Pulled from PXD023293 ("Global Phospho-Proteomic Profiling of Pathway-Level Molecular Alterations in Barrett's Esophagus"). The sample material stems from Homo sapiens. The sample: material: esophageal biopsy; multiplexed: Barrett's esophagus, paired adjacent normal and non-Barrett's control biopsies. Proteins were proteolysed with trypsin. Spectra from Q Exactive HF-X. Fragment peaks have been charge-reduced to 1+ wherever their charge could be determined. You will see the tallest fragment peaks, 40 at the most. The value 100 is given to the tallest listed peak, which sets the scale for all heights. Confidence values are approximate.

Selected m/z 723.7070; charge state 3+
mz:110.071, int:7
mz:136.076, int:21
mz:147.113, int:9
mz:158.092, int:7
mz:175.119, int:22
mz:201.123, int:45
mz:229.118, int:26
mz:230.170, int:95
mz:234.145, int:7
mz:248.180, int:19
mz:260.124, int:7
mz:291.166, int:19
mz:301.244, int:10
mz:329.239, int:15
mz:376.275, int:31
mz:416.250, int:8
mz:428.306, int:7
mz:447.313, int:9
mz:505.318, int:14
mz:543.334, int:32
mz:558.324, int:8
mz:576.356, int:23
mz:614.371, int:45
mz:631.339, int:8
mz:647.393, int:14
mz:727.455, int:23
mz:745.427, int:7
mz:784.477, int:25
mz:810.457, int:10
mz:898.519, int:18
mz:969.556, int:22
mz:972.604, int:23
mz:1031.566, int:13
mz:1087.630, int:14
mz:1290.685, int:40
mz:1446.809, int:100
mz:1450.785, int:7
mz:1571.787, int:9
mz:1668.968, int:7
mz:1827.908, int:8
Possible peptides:
  DLIDFDDRQQIYAAEK[TMT6plex], 99%
Mods: a TMT 6/10/11-plex tag on K16 | Molecular formula: C93[13C]4H150N23[15N]O32 | Error: +1.8 ppm | Matched intensity: 35% | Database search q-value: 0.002 | From protein: Desmoplakin (DSP, P15924) | Taxon: Homo sapiens | Measured neutral mass: 2168.099 Da
Peaks accounted for: {"376.28": "y1", "505.32": "y2", "576.36": "y3", "647.39": "y4", "810.46": "y5", "1450.79": "y10", "1827.91": "y13", "229.12": "b2", "201.12": "a2", "136.08": "imm Y", "230.17": "cleaved tag"}